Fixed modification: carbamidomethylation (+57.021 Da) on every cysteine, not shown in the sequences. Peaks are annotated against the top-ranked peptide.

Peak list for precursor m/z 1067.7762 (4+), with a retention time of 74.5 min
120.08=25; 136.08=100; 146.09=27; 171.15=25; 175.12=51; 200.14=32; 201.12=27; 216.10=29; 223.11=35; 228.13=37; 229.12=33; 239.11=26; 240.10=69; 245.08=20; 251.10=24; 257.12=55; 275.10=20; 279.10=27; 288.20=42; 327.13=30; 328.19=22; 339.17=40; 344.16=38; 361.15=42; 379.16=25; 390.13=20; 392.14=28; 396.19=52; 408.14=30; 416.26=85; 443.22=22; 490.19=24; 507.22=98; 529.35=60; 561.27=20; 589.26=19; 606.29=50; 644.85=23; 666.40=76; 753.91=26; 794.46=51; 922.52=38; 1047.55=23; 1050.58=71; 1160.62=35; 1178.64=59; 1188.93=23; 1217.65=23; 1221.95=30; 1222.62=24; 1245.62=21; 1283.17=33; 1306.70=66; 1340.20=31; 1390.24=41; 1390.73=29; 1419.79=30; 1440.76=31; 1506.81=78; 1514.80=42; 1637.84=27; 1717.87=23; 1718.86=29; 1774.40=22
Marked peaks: immonium F at 120.08; immonium Y at 136.08; y1 at 175.12; QV-28 internal at 200.14; IS internal at 201.12; SQ internal at 216.10; a2 at 223.11; QV internal at 228.13; VE internal at 229.12; DE internal at 245.08; b2 at 251.10; QQ internal at 257.12; YD internal at 279.10; y2 at 288.20; VVE internal at 328.19; SQQ internal at 344.16; b3-18 at 361.15; b3 at 379.16; EYD-18 internal at 390.13; DEF internal at 392.14; EYD internal at 408.14; y3 at 416.26; SQQV internal at 443.22; b4-17 at 490.19; b4 at 507.22; y4 at 529.35; b5-17 at 589.26; b5 at 606.29; y5 at 666.40; y12^2+ at 753.91; y6 at 794.46; y7 at 922.52; y8 at 1050.58; y19^2+ at 1160.62; y9 at 1178.64; y20^2+ at 1217.65; y21^2+ at 1283.17; y10 at 1306.70; y23^2+ at 1390.24; y11 at 1419.79; y24^2+ at 1440.76; y12 at 1506.81; y28^2+ at 1717.87
Sequence: YSQQVVEYDEFTTLMNKVQDTEISLQQQQQHLQLR
Conf.: 0.99
Mods: none | Chemical formula: C185H291N51O63S | Calculated monoisotopic mass: 4267.0856 Da | Error: -2.3 ppm | Intensity explained: 74% | Cleavages seen: 22 of 34 | Order not shown by the fragments: Y1-S2, V6-E7, Y8-F11, T13-L14, K17-I23

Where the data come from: The sample comes from Homo sapiens. Sample details: clinical group: histologically normal; time: fetal; material: ovary; extract: basic reversed-phase peptide fractionation; method: basic reversed-phase fractionation, LTQ Orbitrap Elite; fraction: 17. The sample was digested using trypsin. Fragment ions were generated by HCD.